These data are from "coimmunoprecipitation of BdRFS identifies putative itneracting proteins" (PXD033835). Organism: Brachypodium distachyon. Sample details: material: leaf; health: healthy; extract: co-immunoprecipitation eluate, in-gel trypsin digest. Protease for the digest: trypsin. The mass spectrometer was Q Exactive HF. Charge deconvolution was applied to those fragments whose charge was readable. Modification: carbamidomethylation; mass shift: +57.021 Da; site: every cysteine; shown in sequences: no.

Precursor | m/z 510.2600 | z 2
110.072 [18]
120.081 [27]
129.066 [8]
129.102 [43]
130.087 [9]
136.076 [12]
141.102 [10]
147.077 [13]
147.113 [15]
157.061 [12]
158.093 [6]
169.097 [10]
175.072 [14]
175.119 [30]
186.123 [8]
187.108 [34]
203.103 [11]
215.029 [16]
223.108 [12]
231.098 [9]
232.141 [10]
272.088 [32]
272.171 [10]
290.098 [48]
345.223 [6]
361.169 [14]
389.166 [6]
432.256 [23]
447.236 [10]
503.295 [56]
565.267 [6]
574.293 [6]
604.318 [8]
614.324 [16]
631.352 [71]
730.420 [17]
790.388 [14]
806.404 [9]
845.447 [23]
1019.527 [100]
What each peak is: y1 175.119 | y2 232.141 | y3 345.223 | y4 432.256 | y5 503.295 | y6 631.352 | y7 730.420 | y8 845.447 | b2 175.072 | b3 290.098 | b4 389.166 | y1-NH3 158.093 | y6-NH3 614.324 | b2-H2O 157.061 | b3-H2O 272.088 | a2 147.077 | a4 361.169
First choice: SSDVQASLGR [99%]
Mods: none; Error: +1.1 ppm; Bond coverage: 8 of 9; Order taken from the database: none